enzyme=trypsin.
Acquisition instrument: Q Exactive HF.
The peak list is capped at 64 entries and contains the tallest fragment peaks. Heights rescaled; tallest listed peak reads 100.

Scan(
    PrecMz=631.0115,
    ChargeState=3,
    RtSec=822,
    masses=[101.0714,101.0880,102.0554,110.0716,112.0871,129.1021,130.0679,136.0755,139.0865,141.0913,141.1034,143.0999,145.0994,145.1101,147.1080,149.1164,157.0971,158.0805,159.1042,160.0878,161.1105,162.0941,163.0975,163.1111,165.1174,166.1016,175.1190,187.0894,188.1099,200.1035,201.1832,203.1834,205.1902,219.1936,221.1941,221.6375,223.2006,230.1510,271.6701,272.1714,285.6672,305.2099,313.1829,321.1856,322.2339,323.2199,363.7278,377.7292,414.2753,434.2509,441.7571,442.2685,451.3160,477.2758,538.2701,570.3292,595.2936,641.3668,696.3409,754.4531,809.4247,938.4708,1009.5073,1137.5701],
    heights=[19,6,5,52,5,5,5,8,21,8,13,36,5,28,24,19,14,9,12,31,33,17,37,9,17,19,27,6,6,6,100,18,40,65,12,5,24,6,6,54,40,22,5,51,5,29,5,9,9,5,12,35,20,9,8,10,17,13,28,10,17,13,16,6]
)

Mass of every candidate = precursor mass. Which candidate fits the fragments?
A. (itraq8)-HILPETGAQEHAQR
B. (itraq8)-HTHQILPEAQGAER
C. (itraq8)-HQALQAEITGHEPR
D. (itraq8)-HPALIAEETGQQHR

Answer: C
b and y ions with a match: 3 for A, 3 for B, 19 for C and 3 for D.

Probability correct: 90%
Ion assignments: 101.0714 -> imm(Q); 102.0554 -> imm(E); 110.0716 -> imm(H); 112.0871 -> imm(R-NH3); 175.1190 -> y1; 221.6375 -> b1++; 272.1714 -> y2; 285.6672 -> b2++; 305.2099 -> whole tag; 321.1856 -> b3++; 377.7292 -> b4++; 414.2753 -> a1; 441.7571 -> b5++; 442.2685 -> b1; 477.2758 -> b6++; 538.2701 -> y4; 570.3292 -> b2; 595.2936 -> y5; 641.3668 -> b3; 696.3409 -> y6; 754.4531 -> b4; 809.4247 -> y7; 938.4708 -> y8; 1009.5073 -> y9; 1137.5701 -> y10